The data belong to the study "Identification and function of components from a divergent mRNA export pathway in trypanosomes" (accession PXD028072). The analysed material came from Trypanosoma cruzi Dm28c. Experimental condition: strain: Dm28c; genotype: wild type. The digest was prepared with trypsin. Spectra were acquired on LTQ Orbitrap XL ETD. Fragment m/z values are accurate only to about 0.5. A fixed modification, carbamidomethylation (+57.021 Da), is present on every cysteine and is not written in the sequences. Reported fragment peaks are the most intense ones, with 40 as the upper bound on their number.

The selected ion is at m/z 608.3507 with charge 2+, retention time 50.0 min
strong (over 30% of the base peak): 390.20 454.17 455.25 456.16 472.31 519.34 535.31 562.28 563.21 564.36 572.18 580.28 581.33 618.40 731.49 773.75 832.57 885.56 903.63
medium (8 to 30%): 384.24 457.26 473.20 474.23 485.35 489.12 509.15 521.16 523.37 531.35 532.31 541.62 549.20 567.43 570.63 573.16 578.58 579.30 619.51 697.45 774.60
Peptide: GAALATLVETAAK, probability 99%
Modifications: none
Formula: C53H94N14O18
Calculated monoisotopic mass: 1214.6871 Da
Backbone bonds with an ion: 7 of 12
Protein's organism: Trypanosoma cruzi
Precursor neutral mass: 1214.687 Da
Residues whose order the peaks leave open: G1-A3, T10-K13
Explained peaks: 390.20 y4, 519.34 y5, 618.40 y6, 731.49 y7, 832.57 y8, 903.63 y9, 509.15 y10++, 384.24 b5, 485.35 b6, 697.45 b8, 619.51 y6 13C